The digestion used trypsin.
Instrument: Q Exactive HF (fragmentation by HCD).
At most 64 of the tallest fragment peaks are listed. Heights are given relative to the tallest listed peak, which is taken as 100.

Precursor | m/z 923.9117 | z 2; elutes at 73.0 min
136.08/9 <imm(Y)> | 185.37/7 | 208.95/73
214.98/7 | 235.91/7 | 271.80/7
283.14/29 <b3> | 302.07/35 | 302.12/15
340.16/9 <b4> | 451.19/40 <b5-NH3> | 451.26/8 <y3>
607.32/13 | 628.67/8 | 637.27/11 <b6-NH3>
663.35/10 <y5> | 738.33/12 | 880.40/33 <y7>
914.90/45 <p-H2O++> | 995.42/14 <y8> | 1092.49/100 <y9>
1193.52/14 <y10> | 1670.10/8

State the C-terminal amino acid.
R = arginine.

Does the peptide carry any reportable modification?
Yes, the peptide is modified: deamidation on N9 and carbamidomethylation on C11.

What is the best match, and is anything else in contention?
{"QGPGQWTPN[+0.9840]GC[+57.0215]PDYLR": 0.99}

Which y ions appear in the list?
y3, y5, y7, y8, y9 and y10.

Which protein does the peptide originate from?
Aldo/keto reductase (BSQ49_00595, A0A3Q8C8E5, Liquorilactobacillus hordei), residues 91 to 106.